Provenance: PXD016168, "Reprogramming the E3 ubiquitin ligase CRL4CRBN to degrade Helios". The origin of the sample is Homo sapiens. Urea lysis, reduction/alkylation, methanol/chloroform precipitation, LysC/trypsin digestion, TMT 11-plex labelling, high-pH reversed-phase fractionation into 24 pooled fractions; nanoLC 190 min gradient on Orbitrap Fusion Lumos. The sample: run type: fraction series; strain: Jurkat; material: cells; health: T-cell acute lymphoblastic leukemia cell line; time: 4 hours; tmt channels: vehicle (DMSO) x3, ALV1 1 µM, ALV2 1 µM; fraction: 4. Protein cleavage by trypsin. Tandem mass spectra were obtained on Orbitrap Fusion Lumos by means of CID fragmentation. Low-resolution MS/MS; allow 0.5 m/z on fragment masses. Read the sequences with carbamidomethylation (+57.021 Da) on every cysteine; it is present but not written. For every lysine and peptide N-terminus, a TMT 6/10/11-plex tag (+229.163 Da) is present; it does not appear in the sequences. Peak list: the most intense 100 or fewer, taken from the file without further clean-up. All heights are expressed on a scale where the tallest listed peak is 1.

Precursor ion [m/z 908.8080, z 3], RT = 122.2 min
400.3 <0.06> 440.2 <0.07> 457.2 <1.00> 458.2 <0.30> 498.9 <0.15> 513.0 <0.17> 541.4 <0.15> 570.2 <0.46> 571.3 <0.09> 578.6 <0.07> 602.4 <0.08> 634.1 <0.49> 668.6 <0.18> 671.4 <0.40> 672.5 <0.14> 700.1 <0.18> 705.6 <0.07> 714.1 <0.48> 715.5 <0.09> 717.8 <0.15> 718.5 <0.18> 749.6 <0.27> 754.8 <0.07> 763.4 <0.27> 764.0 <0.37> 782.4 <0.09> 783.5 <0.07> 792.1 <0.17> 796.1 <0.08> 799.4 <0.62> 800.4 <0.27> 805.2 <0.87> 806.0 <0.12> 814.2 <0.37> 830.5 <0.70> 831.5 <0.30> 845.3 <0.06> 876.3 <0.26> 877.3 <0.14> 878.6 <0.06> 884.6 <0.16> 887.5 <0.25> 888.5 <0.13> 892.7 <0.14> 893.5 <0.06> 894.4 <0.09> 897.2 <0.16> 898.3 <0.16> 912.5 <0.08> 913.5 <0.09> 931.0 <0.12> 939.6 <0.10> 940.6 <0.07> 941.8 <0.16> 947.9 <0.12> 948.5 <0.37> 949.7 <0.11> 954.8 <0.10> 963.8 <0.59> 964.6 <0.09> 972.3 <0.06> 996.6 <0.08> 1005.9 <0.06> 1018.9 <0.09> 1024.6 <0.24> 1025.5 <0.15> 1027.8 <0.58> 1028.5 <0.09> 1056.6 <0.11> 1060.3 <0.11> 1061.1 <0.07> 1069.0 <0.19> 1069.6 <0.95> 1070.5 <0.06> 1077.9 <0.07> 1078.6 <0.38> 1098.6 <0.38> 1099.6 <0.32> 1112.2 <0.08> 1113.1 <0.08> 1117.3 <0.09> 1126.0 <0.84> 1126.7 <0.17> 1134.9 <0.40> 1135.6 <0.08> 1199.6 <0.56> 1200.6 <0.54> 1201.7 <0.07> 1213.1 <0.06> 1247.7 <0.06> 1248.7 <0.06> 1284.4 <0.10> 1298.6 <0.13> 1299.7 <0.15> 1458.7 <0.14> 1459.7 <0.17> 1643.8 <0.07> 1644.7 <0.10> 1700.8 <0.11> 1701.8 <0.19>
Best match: AVTTLDGHGGQCVTWLQTLPQGR
How sure: very strong
Close rivals: none
Mods: only the fixed ones | Formula: C115[13C]4H191N34[15N]O36S | Calculated mass: 2723.4016 Da | Error: +0.2 ppm | Intensity explained: 52% | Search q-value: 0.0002 | Measured neutral mass: 2723.402 Da | Residues whose order the peaks leave open: G10-Q11, P20-R23
Peak assignments: 400.3 = b2, 440.2 = y4-NH3, 457.2 = y4, 458.2 = y4 iso1, 513.0 = b8²⁺, 541.4 = b9²⁺, 570.2 = y5, 571.3 = y5 iso1, 602.4 = b4, 634.1 = b11²⁺, 671.4 = y6, 672.5 = y6 iso1, 714.1 = b12²⁺, 715.5 = b5, 763.4 = b13²⁺, 782.4 = y7-NH3, 799.4 = y7, 800.4 = y7 iso1, 814.2 = b14²⁺, 830.5 = b6, 831.5 = b6 iso1, 887.5 = b7, 888.5 = b7 iso1, 912.5 = y8, 947.9 = y17²⁺, 963.8 = b16²⁺, 1024.6 = b8, 1025.5 = b8 iso1, 1027.8 = b17²⁺, 1069.0 = b18-H2O²⁺, 1077.9 = b18²⁺, 1098.6 = y9, 1099.6 = y9 iso1, 1134.9 = b19²⁺, 1199.6 = y10, 1213.1 = y22²⁺, 1248.7 = b11-H2O, 1298.6 = y11, 1458.7 = y12, 1643.8 = y14, 1700.8 = y15